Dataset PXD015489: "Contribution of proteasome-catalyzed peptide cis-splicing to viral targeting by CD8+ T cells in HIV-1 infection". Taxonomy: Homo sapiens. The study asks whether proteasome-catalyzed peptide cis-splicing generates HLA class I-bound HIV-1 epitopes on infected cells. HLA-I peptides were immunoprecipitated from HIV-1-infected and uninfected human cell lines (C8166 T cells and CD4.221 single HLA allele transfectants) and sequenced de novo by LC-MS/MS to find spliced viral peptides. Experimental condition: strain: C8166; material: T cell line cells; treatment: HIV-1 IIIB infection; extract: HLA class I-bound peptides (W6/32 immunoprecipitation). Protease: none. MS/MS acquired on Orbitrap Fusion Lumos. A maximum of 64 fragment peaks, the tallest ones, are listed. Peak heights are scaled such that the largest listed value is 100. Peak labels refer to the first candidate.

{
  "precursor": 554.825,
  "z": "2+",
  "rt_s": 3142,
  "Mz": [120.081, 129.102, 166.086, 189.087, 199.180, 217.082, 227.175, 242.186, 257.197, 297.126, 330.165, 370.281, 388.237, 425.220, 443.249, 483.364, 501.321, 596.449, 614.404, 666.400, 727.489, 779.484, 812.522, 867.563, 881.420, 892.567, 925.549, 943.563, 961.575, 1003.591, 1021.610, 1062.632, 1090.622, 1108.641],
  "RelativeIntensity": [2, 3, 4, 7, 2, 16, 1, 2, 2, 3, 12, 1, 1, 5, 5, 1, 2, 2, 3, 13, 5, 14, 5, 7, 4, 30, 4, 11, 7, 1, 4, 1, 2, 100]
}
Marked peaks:
166.086 → y1
297.126 → y2
425.220 → y3
666.400 → y5
779.484 → y6
892.567 → y7
1021.610 → y8
217.082 → b2
330.165 → b3
443.249 → b4
812.522 → b7
943.563 → b8
1003.591 → y8-H2O
925.549 → b8-H2O
189.087 → a2
1108.641 → precursor
199.180 → internal LL-CO
227.175 → internal LL
242.186 → internal LK
257.197 → internal KK
370.281 → internal LKK
388.237 → internal KKM
483.364 → internal LLKK
501.321 → internal LKKM
120.081 → immonium F
Proposed peptide: SELLLKKMF (almost certain)
Chemical formula: C52H89N11O13S; Calculated mass: 1107.6362 Da; Intensity explained: 88%; Bond coverage: 7 of 8; Source protein: Piezo-type mechanosensitive ion channel component 2 (PIEZO2, Q9H5I5); Location: 1881-1889; Taxon: Homo sapiens; Observed mass: 1107.635 Da